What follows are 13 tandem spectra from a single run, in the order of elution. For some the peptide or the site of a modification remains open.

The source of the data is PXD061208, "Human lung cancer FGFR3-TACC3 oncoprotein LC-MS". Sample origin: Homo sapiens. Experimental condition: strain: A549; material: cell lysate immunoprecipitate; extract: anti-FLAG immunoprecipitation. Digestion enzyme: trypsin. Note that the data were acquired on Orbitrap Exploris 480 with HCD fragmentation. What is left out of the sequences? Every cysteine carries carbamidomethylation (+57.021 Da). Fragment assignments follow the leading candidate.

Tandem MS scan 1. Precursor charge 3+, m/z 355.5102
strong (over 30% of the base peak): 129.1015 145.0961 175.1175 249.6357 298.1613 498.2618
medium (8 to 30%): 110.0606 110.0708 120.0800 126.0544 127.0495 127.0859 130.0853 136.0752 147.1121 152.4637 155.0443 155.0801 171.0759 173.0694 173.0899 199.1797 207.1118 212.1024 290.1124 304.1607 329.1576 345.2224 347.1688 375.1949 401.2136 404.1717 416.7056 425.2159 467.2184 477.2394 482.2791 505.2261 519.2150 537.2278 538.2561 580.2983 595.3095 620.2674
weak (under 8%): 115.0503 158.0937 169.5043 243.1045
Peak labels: none
ID: unassigned
Observed mass: 1063.509 Da

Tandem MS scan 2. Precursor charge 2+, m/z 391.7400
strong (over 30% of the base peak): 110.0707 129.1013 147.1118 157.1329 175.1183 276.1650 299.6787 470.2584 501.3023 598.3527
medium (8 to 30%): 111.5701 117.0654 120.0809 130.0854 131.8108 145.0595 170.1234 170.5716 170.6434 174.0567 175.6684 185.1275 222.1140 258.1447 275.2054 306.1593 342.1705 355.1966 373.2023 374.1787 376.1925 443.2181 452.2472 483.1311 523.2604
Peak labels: none
ID: unassigned
Observed mass: 781.465 Da

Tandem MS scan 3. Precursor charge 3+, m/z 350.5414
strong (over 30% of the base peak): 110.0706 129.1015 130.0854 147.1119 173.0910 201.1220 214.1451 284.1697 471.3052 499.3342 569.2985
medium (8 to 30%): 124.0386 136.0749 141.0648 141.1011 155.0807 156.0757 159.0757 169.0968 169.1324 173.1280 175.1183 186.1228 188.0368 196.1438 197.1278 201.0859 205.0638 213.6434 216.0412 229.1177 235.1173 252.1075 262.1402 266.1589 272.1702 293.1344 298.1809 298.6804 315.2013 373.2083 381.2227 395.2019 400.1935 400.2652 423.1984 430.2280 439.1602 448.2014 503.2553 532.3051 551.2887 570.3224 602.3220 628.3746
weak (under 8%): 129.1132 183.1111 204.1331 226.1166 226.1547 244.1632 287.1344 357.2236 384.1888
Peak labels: none
ID: unassigned
Observed mass: 1048.602 Da

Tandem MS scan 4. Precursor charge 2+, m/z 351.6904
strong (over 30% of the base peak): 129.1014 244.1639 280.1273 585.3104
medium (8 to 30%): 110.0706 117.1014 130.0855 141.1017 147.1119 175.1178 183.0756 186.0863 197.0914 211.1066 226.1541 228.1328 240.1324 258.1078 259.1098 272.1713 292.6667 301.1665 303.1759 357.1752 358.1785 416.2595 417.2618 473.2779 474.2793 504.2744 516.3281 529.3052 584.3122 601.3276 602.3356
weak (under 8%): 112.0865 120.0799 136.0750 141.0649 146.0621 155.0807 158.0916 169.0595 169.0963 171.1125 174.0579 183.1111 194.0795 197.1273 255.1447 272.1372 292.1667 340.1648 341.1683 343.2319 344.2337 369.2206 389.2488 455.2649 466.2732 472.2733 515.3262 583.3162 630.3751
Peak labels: none
ID: unknown
Observed mass: 701.366 Da

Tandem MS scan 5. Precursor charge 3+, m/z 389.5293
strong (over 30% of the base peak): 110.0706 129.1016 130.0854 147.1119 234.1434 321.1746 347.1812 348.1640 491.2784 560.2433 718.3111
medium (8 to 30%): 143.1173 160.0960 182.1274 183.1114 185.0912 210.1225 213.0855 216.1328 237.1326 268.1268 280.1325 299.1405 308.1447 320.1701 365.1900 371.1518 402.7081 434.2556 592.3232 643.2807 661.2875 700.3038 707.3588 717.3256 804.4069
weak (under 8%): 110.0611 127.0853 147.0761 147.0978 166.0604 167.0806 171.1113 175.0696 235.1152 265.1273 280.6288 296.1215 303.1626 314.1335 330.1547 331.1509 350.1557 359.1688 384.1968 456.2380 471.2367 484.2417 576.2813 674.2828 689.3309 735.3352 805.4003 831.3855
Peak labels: none
ID: not identified
Observed mass: 1165.566 Da

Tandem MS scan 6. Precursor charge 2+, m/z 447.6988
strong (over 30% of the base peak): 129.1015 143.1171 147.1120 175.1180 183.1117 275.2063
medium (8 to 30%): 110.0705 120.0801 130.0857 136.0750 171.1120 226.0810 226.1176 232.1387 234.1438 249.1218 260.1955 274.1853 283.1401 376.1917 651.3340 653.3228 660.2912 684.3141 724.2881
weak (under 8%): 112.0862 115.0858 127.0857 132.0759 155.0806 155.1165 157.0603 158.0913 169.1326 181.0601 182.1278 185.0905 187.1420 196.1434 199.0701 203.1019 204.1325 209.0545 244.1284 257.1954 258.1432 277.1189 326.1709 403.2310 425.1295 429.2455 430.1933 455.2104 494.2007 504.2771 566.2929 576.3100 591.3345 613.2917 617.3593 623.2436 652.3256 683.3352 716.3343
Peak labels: none
ID: unassigned
Observed mass: 893.383 Da

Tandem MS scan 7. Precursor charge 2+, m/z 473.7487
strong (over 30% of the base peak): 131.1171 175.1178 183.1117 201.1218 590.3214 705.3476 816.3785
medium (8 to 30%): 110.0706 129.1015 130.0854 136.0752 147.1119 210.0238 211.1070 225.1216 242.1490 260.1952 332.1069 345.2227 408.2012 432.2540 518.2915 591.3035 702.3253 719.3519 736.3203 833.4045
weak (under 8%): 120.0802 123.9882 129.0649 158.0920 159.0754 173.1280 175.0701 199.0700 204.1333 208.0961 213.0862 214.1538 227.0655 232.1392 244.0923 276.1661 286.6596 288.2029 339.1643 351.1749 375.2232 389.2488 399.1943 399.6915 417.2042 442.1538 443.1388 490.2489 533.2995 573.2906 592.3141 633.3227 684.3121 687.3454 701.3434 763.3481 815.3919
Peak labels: 175.1178 -> y1, 276.1661 -> y2, 705.3476 -> y7, 833.4045 -> y8, 417.2042 -> y8++, 242.1490 -> b2, 158.0920 -> y1-NH3, 687.3454 -> y7-H2O, 815.3919 -> y8-H2O, 816.3785 -> y8-NH3, 408.2012 -> y8-H2O++, 225.1216 -> b2-NH3, 214.1538 -> a2
ID: LQSASPSTR, 50%
Observed mass: 945.483 Da

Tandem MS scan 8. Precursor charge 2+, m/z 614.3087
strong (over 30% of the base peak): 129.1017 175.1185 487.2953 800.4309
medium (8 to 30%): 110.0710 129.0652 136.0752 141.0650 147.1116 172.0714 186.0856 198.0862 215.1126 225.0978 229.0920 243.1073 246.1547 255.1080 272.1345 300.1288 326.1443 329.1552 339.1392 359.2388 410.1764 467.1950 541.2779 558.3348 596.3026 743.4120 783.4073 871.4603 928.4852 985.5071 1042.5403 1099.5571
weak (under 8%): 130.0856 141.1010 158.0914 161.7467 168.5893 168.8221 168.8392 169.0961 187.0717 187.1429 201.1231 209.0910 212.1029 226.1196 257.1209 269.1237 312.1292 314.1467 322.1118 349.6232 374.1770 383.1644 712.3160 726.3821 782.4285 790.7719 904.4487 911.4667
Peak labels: none
ID: not identified
Observed mass: 1226.603 Da

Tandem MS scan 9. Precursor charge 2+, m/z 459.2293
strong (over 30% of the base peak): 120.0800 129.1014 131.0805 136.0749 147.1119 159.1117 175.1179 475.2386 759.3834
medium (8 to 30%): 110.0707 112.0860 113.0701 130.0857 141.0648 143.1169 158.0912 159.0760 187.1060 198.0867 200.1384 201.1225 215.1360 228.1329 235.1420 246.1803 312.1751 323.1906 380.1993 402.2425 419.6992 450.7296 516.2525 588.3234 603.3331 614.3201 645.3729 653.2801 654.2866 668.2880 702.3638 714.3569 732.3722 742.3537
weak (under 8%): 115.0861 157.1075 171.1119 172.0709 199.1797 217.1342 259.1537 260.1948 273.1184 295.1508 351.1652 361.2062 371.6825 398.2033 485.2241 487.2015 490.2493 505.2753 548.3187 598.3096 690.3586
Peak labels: 175.1179 -> y1, 588.3234 -> y5, 759.3834 -> y7, 380.1993 -> y7++, 159.0760 -> b2, 273.1184 -> b3, 157.1075 -> y1-H2O, 158.0912 -> y1-NH3, 742.3537 -> y7-NH3, 371.6825 -> y7-NH3++, 141.0648 -> b2-H2O, 131.0805 -> a2, 228.1329 -> GAV internal, 112.0860 -> imm R-NH3
ID: SANGAVWGR, 35%
Observed mass: 916.444 Da
Probably mixed in: SVELEDVK (2+), giving 147.1119 -> y1, 187.1060 -> b2, 246.1803 -> y2, 361.2062 -> y3, 490.2493 -> y4, 603.3331 -> y5, 732.3722 -> y6

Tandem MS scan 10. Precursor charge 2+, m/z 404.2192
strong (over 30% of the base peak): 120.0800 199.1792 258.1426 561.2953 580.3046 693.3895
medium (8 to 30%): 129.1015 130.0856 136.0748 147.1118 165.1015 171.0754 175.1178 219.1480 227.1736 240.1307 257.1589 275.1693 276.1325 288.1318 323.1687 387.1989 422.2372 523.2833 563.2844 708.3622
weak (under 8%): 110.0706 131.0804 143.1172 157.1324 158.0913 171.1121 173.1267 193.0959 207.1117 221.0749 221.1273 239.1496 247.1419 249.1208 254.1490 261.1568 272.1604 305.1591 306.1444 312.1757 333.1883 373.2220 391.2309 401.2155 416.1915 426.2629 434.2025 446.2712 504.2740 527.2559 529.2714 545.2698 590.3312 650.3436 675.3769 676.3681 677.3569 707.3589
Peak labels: none
ID: no reliable match
Observed mass: 806.424 Da

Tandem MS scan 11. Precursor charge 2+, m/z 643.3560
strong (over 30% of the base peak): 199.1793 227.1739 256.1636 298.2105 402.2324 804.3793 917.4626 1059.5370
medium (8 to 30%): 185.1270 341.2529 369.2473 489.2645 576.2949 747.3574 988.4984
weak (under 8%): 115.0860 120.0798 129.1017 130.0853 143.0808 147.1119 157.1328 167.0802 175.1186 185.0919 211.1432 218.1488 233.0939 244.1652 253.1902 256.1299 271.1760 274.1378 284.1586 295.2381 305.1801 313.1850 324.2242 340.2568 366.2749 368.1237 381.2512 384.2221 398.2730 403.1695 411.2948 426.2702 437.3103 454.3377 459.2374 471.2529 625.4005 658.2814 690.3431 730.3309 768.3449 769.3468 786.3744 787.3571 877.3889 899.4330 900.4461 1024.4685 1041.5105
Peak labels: none
ID: unassigned
Observed mass: 1284.697 Da

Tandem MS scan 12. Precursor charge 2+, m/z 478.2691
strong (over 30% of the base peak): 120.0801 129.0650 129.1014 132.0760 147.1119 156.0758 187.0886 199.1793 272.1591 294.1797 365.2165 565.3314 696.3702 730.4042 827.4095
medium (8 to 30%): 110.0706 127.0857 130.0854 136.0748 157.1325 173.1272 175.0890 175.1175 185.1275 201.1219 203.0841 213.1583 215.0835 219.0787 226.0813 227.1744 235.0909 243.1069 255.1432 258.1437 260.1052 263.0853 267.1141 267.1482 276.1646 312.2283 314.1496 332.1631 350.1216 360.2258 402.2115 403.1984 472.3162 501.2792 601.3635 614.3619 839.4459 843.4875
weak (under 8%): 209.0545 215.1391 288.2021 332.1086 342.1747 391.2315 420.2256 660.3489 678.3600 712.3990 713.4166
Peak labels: none
ID: no confident match
Observed mass: 954.524 Da

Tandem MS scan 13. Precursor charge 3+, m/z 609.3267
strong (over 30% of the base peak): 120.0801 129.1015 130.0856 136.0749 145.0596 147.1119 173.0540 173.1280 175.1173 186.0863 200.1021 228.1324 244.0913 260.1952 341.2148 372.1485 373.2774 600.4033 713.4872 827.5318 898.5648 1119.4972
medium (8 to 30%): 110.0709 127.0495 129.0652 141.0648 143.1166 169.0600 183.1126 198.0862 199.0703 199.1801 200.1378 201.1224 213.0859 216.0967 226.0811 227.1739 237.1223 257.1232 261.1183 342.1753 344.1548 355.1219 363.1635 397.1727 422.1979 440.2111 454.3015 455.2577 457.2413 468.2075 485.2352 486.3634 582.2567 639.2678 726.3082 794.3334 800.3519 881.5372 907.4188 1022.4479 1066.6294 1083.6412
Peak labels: none
ID: no peptide assigned
Observed mass: 1824.958 Da